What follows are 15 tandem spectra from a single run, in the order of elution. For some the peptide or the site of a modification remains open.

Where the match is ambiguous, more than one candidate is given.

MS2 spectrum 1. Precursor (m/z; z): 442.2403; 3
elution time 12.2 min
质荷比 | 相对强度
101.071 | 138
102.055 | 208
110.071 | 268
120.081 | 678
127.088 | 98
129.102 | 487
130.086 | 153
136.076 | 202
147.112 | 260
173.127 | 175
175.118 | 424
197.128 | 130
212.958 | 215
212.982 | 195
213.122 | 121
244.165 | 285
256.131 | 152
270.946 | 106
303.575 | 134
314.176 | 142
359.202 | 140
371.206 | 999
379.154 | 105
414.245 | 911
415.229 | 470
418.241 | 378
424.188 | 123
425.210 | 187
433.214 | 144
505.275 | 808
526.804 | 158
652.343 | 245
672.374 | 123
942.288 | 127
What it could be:
1. KKNETAFSSVGR with an M+1 precursor (good, 90%)
Peaks accounted for:
102.06 → imm(E)
120.08 → imm(F)
129.10 → b2++
175.12 → y1+
418.24 → y4+
505.28 → y5+
652.34 → y6+
672.37 → b6+

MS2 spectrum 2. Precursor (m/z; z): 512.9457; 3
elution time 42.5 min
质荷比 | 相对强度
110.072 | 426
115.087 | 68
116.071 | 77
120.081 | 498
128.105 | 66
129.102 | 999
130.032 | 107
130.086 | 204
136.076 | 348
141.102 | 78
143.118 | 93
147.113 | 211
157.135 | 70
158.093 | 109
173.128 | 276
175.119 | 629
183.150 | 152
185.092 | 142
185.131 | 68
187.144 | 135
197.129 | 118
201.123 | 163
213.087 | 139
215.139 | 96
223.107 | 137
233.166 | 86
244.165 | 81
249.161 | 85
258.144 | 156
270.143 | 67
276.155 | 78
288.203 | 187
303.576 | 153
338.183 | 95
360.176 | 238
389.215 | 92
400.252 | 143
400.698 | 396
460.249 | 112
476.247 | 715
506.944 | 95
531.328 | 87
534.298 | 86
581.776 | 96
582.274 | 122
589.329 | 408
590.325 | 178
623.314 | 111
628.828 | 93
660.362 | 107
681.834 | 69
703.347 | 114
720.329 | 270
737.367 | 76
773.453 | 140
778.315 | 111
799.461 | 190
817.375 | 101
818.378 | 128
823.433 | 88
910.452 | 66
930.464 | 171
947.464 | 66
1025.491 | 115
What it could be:
1. QGIVHSDPLISVDR with an M+1 precursor (good, 90%)
Peaks accounted for:
110.07 → imm(H)
158.09 → a2+
175.12 → y1+
360.18 → b7-H2O++
389.22 → y3+
476.25 → y4+
589.33 → y5+
720.33 → b7-NH3+
799.46 → y7+
930.46 → b9-NH3+

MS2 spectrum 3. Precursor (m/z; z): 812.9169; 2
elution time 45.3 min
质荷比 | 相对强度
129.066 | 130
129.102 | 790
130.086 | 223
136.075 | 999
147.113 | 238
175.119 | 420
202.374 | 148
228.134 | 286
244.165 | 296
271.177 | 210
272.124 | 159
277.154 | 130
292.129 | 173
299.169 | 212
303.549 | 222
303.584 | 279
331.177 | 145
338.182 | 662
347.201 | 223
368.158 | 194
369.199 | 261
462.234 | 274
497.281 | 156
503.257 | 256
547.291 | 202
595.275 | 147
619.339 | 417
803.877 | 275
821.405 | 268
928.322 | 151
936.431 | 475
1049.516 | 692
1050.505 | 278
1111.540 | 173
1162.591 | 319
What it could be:
1. GLGAYIIDSDHLGHR with an M+1 precursor (firm, 99%)
Peaks accounted for:
129.07 → internal GA
136.08 → imm(Y)
175.12 → y1+
228.13 → b3+
271.18 → a4+
277.15 → internal YI
292.13 → internal GAY
299.17 → b4+
369.20 → y3+
462.23 → b5+
619.34 → y5+
821.41 → y7+
936.43 → y8+
1049.52 → y9+
1162.59 → y10+

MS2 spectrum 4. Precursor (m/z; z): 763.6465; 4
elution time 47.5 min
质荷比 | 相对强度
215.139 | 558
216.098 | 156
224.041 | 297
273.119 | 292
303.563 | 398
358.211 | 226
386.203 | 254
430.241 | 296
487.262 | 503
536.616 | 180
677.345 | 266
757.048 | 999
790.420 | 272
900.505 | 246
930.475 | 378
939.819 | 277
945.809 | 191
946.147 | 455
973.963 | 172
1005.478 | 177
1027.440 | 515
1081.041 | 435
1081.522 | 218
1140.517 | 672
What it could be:
1. TIVSSVNKRPDFQTTGQWDVITEKDGK with an M+2 precursor (tentative, 60%)
Peaks accounted for:
215.14 → b2+
677.35 → y6+
790.42 → y7+
930.48 → b17++
945.81 → y25+++
946.15 → y25+++ isotope
1081.04 → b19++

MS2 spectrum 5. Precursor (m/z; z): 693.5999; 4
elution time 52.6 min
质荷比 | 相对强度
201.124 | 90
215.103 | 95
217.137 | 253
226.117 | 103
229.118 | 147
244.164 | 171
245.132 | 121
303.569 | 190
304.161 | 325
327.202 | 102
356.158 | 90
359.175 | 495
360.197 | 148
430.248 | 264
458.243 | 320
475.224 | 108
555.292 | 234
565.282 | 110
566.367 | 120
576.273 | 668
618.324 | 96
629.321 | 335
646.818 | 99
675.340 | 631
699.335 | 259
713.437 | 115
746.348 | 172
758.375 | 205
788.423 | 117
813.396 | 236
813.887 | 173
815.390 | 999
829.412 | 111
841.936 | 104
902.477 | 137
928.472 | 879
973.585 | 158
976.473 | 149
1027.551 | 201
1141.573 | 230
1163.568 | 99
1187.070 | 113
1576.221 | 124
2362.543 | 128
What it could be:
1. VAM(+15.99)KHPSAVTAC(+71.04)NLDLENLVTDANR with an M+2 precursor (good, 85%)
Peaks accounted for:
327.20 → internal NLV
360.20 → y3+
475.22 → y4+
555.29 → b11++
576.27 → y5+
675.34 → y6+
699.34 → b13++
788.42 → y7+
813.40 → b15++

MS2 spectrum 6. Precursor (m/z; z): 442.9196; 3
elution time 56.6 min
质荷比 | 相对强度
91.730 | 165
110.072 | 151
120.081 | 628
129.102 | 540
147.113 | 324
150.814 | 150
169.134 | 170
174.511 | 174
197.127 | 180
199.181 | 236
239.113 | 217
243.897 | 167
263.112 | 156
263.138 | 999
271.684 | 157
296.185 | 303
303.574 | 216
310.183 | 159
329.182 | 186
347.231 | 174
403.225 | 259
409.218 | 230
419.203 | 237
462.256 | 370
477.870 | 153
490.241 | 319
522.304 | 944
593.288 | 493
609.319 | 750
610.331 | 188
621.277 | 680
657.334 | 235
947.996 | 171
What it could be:
1. THLGLPVFN(+0.98)TVK (firm, 98%)
Peaks accounted for:
110.07 → imm(H)
120.08 → imm(F)
129.10 → y1-H2O+
147.11 → y1+
169.13 → internal PV-CO
197.13 → internal PV
239.11 → b2+
310.18 → b6++
347.23 → y3+
403.23 → y7++
409.22 → b4+
462.26 → y4+
522.30 → b5+
609.32 → y5+

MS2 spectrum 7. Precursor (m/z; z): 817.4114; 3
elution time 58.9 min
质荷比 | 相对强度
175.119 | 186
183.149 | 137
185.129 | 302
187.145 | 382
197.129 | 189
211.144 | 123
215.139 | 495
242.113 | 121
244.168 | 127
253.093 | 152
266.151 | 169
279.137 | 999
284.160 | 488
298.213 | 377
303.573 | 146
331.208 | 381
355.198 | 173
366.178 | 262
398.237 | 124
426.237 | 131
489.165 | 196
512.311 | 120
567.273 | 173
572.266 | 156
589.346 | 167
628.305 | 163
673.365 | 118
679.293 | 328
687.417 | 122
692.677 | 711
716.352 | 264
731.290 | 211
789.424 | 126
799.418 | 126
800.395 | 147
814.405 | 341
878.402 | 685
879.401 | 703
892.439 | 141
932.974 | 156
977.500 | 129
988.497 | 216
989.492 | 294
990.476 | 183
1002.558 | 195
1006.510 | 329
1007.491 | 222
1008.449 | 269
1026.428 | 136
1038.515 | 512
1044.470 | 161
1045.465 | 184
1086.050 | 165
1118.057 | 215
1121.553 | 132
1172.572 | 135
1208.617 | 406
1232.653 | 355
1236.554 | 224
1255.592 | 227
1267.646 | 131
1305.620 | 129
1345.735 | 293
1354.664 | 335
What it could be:
1. ITSAPDM(+15.99)EEILTESEVKLDGVR with an M+2 precursor (good, 90%)
Peaks accounted for:
175.12 → y1+
187.15 → a2+
197.13 → b2-H2O+
215.14 → b2+
284.16 → b3-H2O+
331.21 → y3+
355.20 → b4-H2O+
489.17 → internal PDM(+15.99)E
567.27 → b6-H2O+
673.37 → y12++
687.42 → y6+
731.29 → internal PDM(+15.99)EEI
1002.56 → y9+
1006.51 → y18-CH4SO++
1038.52 → y18++
1232.65 → y11+
1345.74 → y12+

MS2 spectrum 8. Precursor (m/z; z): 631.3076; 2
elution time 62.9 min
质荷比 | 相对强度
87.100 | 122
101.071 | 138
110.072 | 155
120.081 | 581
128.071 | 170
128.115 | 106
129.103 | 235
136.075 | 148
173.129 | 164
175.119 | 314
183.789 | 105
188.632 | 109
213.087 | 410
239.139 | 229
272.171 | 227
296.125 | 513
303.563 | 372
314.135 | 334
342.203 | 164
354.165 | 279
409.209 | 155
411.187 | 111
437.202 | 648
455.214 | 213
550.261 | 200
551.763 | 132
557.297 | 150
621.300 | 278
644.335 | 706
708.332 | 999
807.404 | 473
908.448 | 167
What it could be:
1. (+27.99)-LPDTVSAIM(+15.99)DR (good, 90%)
Peaks accounted for:
175.12 → y1+
213.09 → internal PD
239.14 → b2+
296.13 → internal PDT-H2O
314.14 → internal PDT
354.17 → b3+
437.20 → b4-H2O+
455.21 → b4+
550.26 → y4+
551.76 → y10-H2O++
621.30 → y5+
644.34 → y6-CH4SO+
708.33 → y6+
807.40 → y7+
908.45 → y8+

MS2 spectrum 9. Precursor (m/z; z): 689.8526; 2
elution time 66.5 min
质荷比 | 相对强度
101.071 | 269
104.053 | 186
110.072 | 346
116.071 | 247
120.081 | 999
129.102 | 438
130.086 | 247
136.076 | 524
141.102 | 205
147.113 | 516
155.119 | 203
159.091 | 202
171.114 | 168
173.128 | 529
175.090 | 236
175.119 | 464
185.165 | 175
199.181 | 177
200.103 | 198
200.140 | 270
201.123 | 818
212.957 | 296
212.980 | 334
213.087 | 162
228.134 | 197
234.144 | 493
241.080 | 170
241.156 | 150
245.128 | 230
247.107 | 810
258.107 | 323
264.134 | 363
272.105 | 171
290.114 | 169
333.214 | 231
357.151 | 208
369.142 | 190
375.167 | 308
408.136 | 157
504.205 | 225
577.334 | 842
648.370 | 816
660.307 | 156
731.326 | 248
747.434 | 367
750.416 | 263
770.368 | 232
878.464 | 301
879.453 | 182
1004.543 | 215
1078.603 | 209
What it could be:
1. (+27.99)-FAQEQVAPFVSK (good, 85%)
Peaks accounted for:
101.07 → imm(Q)
120.08 → imm(F)
129.10 → y1-H2O+
130.09 → y1-NH3+
147.11 → y1+
234.14 → y2+
247.11 → b2+
333.21 → y3+
357.15 → b3-H2O+
375.17 → b3+
504.21 → b4+
577.33 → y5+
648.37 → y6+
731.33 → b6+
747.43 → y7+
1004.54 → y9+

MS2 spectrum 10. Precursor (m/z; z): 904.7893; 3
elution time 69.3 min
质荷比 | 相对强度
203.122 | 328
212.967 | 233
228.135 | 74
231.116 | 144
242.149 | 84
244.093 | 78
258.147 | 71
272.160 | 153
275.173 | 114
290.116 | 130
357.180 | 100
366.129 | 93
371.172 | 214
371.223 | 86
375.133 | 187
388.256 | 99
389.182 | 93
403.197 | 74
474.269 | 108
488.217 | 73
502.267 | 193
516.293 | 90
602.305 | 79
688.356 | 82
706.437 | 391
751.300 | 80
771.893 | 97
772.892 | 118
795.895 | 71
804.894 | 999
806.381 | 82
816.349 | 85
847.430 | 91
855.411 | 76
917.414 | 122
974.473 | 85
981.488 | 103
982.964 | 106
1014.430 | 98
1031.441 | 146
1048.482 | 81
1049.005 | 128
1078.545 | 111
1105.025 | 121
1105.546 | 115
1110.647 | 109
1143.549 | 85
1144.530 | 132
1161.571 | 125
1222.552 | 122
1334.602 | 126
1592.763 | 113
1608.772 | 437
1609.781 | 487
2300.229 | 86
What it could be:
1. VMSAILMENIPGSENHEDIELLQK with an M+2 precursor (good, 90%)
Peaks accounted for:
203.12 → a2+
231.12 → b2+
242.15 → internal LQ
244.09 → internal EN
258.15 → y2-NH3+
272.16 → internal SAI
275.17 → y2+
290.12 → internal MSA
371.17 → b4-H2O+
371.22 → y3-NH3+
375.13 → internal MEN
388.26 → y3+
389.18 → b4+
403.20 → internal MSAI
474.27 → a5+
488.22 → internal LMEN
502.27 → b5+
795.90 → y14-H2O++
804.89 → y14++
974.47 → y17-NH3++
982.96 → y17++
1048.48 → y18++
1105.03 → y19++
1161.57 → y20++
1608.77 → y14+
1609.78 → y14+ isotope

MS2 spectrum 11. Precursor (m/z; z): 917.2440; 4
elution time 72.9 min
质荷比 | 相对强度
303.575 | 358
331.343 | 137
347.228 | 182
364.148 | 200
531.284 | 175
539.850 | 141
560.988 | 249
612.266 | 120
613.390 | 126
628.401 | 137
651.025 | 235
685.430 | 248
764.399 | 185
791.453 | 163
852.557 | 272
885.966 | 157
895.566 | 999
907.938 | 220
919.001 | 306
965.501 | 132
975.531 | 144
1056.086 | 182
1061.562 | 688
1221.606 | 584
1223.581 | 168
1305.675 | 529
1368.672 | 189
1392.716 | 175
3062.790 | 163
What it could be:
1. AVVPEM(+15.99)AKRGGGSIVIVSSIAAYSPFPSLGPYNVSK with an M+1 precursor (tentative, 60%)
Peaks accounted for:
531.28 → y10++
560.99 → b17+++
764.40 → y7+
791.45 → b16++
919.00 → b19-H2O++
1061.56 → y10+
1305.68 → y12+
1392.72 → y13+

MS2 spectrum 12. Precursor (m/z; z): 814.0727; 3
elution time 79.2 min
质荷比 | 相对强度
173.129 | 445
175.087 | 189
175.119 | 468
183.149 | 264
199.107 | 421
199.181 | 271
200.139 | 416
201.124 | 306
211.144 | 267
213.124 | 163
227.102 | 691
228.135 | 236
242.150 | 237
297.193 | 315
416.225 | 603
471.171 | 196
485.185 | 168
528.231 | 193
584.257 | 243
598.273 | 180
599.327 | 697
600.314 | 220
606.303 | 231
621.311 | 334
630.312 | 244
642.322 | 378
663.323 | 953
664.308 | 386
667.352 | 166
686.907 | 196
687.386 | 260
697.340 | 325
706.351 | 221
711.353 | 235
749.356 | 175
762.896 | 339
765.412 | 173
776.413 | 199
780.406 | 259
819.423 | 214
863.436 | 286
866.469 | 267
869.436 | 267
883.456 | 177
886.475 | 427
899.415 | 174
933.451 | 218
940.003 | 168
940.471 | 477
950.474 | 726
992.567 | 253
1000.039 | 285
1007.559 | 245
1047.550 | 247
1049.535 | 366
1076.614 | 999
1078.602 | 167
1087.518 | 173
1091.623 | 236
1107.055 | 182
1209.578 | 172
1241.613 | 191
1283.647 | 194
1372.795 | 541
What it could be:
1. GSEKPLEQAFATMVSSLGNGM(+15.99)IR with an M+1 precursor (good, 90%)
Peaks accounted for:
175.12 → y1+
599.33 → y6-CH4SO+
606.30 → y5+
621.31 → b12-H2O++
630.31 → b12++
663.32 → y6+
776.41 → y7+
863.44 → y8+
869.44 → b8+
886.48 → y9-CH4SO+
933.45 → y9-NH3+
940.47 → b9+
950.47 → y9+
1049.54 → y10+
1241.61 → b12-H2O+

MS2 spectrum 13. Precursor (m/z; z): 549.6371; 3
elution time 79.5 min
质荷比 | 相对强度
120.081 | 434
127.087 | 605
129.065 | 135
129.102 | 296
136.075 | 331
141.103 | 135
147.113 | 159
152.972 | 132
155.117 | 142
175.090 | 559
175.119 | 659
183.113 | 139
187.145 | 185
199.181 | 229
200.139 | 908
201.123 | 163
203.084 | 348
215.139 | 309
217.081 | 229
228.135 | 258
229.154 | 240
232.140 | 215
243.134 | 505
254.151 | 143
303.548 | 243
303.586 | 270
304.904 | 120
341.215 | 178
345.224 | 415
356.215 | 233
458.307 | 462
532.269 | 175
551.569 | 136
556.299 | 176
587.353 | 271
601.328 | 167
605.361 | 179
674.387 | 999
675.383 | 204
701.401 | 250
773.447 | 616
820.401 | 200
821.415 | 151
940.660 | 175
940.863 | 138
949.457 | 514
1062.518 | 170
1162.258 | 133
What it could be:
1. AMGTLLNTAVSEIIGR with an M+1 precursor (firm, 98%)
Peaks accounted for:
175.09 → a2+
175.12 → y1+
203.08 → b2+
232.14 → y2+
341.22 → internal LLN
345.22 → y3+
356.22 → internal EII
458.31 → y4+
587.35 → y5+
674.39 → y6+
773.45 → y7+

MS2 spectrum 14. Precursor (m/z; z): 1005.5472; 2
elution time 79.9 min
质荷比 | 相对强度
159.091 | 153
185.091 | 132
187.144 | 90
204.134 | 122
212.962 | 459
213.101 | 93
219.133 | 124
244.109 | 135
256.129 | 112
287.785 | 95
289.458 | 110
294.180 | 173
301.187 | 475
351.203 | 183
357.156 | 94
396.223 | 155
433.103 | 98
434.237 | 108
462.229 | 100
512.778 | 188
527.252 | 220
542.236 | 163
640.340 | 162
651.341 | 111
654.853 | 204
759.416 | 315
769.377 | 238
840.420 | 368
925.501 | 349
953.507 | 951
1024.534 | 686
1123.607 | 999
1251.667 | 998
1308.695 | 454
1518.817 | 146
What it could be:
1. (+27.99)-GGRVEIEAIAVQGPLTTASL (fair, 75%)
Peaks accounted for:
219.13 → y2+
396.22 → internal QGPL
512.78 → b10++
527.25 → b5+
640.34 → b6+
654.85 → b13++
759.42 → y8+
769.38 → b7+
840.42 → b8+
953.51 → b9+
1024.53 → b10+
1123.61 → b11+
1251.67 → b12+
1308.70 → b13+
1518.82 → b15+

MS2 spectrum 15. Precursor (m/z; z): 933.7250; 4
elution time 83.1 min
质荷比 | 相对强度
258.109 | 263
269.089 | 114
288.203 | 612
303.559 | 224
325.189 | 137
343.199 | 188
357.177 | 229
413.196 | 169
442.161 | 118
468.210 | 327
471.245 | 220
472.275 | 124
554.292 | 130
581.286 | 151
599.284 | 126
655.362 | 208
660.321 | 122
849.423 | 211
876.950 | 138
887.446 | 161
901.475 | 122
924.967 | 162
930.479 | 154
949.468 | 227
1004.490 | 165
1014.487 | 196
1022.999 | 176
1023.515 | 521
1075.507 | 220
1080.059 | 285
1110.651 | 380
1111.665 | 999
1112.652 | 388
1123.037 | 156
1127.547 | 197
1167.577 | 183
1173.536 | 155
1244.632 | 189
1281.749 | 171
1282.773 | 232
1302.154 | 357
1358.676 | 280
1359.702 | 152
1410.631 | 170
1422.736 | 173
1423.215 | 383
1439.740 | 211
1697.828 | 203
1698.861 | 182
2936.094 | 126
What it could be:
1. EGALDLSSLGAIDTTQLFSLPKDFWQQEVHDIR with an M+2 precursor (good, 90%)
Peaks accounted for:
258.11 → b3+
288.20 → y2+
325.19 → internal TQL-H2O
343.20 → internal TQL
357.18 → internal QEV
468.21 → b5-H2O+
581.29 → b6-H2O+
849.42 → y13++
949.47 → y15++
1014.49 → y16-NH3++
1023.00 → y16++
1244.63 → y20++
1302.15 → y21++
1358.68 → y22++
1422.74 → y24++
1697.83 → y13+

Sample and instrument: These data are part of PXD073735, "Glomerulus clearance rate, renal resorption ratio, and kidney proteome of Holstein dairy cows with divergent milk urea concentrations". The sample originates from Bos taurus. The sample was digested using trypsin. Instrument of acquisition: Q Exactive HF.